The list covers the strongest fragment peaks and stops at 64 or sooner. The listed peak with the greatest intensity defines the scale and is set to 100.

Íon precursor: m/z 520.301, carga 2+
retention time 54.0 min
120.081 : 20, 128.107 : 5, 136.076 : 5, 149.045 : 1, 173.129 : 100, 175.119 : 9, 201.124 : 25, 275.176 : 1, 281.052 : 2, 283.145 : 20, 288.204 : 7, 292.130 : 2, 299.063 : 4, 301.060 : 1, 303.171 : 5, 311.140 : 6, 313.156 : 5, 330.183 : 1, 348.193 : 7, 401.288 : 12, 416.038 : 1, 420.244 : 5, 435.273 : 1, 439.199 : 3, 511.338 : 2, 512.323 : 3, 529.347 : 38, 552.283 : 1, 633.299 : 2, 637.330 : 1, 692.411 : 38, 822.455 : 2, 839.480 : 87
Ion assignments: imm(F) at 120.081, imm(Y) at 136.076, a2 at 173.129, y1 at 175.119, b2 at 201.124, int. FY-CO at 283.145, y2 at 288.204, int. YQ at 292.130, int. FY at 311.140, b3-H2O at 330.183, b3 at 348.193, y3 at 401.288, y6 2+ at 420.244, int. FYQ at 439.199, y4-H2O at 511.338, y4-NH3 at 512.323, y4 at 529.347, int. IFYQ at 552.283, y5 at 692.411, y6-NH3 at 822.455, y6 at 839.480
Best hit: SIFYQLLR [99%]
PTMs: none
Calculated monoisotopic mass: 1038.5862 Da
Share of listed intensity explained: 93%
Backbone bonds with an ion: 6 of 7
From protein: Mitogen-activated protein kinase 15 (MAPK15, Q8TD08)
Neutral mass: 1038.587 Da

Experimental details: The sample analysed here came from Homo sapiens. Proteolysis: trypsin. Ion dissociation was performed by HCD.